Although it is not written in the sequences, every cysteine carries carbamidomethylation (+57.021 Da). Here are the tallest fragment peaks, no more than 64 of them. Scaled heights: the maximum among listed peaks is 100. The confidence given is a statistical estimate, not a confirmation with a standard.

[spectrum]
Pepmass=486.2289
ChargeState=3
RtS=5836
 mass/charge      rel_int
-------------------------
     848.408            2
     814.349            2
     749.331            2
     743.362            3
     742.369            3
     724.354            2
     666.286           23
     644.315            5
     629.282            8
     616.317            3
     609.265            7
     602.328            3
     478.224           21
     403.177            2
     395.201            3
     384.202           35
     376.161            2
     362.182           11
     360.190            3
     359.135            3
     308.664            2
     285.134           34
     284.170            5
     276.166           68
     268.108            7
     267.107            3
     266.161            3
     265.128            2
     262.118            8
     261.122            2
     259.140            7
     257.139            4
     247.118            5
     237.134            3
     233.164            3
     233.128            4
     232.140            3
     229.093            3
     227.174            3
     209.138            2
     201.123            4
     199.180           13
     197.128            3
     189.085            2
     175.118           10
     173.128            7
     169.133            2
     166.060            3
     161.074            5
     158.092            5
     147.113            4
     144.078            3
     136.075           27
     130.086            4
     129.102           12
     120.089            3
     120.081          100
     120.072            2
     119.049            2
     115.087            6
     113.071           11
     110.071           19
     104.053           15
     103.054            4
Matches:
- FHVPYFGMTDSR (very strong)
Formula: C67H93N17O18S
Precursor mass error: +3.0 ppm
Matched intensity: 56%
Termini: one end was not made by the enzyme
Residues the ladder does not order: F1-H2, P4-Y5, T9-S11
Ion assignments: Imm-F (120.08); b3 (384.20); b2 (285.13); Imm-Y (136.08); y6 (666.29); y4 (478.22); Imm-H (110.07); Imm-M (104.05); y1 (175.12); y5 (609.27); b5 (644.32); y1-NH3 (158.09); internal PY-CO (233.13); a2 (257.14); internal VPY (360.19); internal VP (197.13); internal HV (237.13); internal VP-CO (169.13); internal PY (261.12); internal HV-CO (209.14); b7 (848.41)

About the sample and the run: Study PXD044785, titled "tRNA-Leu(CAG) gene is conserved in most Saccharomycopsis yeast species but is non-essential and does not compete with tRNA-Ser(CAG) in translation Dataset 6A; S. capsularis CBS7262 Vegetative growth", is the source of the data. organism=Saccharomycopsis capsularis. Cells scraped from YPD agar; Preomics iST lysis, LysC/trypsin digestion, optional iST column fractionation; C18 nanoLC (60 min for fractions, 180 min for whole lysate) on Q Exactive, DDA top-12 HCD. The digestion used trypsin. MS/MS on Q Exactive, fragmentation by HCD.